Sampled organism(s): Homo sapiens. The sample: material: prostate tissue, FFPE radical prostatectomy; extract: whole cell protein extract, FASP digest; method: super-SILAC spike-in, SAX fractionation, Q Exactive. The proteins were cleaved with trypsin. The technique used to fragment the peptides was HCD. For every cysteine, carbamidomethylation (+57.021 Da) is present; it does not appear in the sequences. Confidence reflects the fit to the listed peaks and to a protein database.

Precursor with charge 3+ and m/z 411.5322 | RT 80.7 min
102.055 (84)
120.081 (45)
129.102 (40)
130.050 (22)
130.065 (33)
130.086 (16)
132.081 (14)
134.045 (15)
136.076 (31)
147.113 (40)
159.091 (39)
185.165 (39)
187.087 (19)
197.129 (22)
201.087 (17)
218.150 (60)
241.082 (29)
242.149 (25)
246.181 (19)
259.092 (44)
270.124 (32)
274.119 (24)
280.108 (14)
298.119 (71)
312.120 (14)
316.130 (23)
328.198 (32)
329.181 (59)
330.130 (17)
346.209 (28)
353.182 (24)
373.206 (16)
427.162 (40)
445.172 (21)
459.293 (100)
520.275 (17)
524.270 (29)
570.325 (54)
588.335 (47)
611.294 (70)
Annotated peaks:
147.113  y(1) +K
218.150  y(2) +A
346.209  y(3) +Q
459.293  y(4) +L
588.335  y(5) +E
316.130  b(2) +EW
445.172  b(3) +E
129.102  y(1)-H2O
130.086  y(1)-NH3
328.198  y(3)-H2O
329.181  y(3)-NH3
570.325  y(5)-H2O
298.119  b(2)-H2O
427.162  b(3)-H2O
102.055  a(1)
201.087  internal EA
241.082  internal EE-H2O
242.149  internal LQ
259.092  internal EE
312.120  internal EEA-H2O
330.130  internal EEA
159.091  immonium W
Matches:
1. EWEEAELQAK (99%)
Modifications: none
Formula: C54H81N13O20
Mass error: +2.2 ppm
Intensity explained: 65%
Bonds covered: 7 of 9
Protein: Amyloid beta precursor like protein 2 (APLP2, Q06481)
Species: Homo sapiens
Residues the ladder does not order: E1-W2, E4-A5